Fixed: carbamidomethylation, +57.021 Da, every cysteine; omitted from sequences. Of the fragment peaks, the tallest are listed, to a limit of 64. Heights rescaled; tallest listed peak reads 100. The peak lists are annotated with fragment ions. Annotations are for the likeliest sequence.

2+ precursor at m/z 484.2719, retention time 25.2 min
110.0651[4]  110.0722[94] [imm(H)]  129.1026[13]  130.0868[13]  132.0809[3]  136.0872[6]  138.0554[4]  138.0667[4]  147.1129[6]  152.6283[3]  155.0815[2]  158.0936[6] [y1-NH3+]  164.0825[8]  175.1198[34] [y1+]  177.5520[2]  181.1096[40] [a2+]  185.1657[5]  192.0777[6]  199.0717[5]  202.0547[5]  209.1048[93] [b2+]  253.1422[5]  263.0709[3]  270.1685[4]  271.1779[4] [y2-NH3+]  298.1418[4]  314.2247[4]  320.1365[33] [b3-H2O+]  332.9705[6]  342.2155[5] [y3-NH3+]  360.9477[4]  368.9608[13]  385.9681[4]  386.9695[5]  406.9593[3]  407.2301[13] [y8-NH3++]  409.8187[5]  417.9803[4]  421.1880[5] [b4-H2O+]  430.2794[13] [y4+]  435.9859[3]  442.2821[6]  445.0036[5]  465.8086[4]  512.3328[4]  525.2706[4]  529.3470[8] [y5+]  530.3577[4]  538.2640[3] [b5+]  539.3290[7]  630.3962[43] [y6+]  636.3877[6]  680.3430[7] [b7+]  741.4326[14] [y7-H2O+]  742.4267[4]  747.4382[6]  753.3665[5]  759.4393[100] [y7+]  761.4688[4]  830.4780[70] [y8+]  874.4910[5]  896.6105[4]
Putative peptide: HAETVAALR
ID confidence: 0.99
PTMs: none; Calculated monoisotopic mass: 966.5247 Da; Error: +4.7 ppm; Intensity explained: 73%; Protein: Zinc finger protein 692 (ZNF692, Q9BU19); Position in protein: 439-447; Organism: Homo sapiens; Residues whose order the peaks leave open: none

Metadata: The material is from Homo sapiens. Proteolysis was carried out with trypsin. Spectra were acquired by HCD fragmentation.